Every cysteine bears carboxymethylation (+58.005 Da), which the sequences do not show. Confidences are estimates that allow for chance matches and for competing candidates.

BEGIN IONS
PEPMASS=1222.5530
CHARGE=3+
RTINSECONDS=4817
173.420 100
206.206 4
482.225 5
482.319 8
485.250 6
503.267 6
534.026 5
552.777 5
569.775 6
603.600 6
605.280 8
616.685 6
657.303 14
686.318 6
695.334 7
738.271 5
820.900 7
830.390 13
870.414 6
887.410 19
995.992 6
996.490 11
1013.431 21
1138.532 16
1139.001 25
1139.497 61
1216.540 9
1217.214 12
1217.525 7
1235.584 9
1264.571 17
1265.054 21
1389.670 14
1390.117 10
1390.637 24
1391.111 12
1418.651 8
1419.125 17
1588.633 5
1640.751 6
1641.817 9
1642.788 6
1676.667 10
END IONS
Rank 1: GPQGHQGPAGPPGPPGPPGPPGVSGGGYDFGYDGDFYR, probable, 90%
PTMs: none; Monoisotopic mass: 3664.6396 Da; Precursor mass error: -0.7 ppm; From protein: Collagen alpha-2(I) chain (COL1A2, P08123); Protein's organism: Homo sapiens; Order not fixed by the main ion series: G1-Q6, G7-A9, P11-G13, P15-G16, P17-G19, P20-V23, G25-D29, F30-D33, G34-D35, F36-R38
Fragment ions: y3 (485.250); b13^2+ (569.775); b6 (605.280); y5 (657.303); b16-H2O^2+ (686.318); b16^2+ (695.334); b19^2+ (820.900); b9 (830.390); b10 (887.410); b23^2+ (995.992); b23^2+ 13C (996.490); y19^2+ (1013.431); b13 (1138.532); y22^2+ (1139.001); y9 (1139.497); precursor-H2O^3+ (1216.540); b14 (1235.584); y25^2+ (1264.571); b16 (1389.670); y28^2+ (1390.117); y29^2+ (1418.651); y14 (1588.633)

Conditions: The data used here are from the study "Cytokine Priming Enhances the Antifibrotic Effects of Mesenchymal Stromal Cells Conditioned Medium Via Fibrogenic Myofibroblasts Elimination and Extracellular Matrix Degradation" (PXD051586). The sample comes from Homo sapiens. Experimental condition: strain: adipose-derived mesenchymal stromal cells; material: conditioned medium; treatment: none (resting); extract: proteins retained on 3 kDa filter. Protease for the digest: trypsin. Spectrometer: Orbitrap Fusion.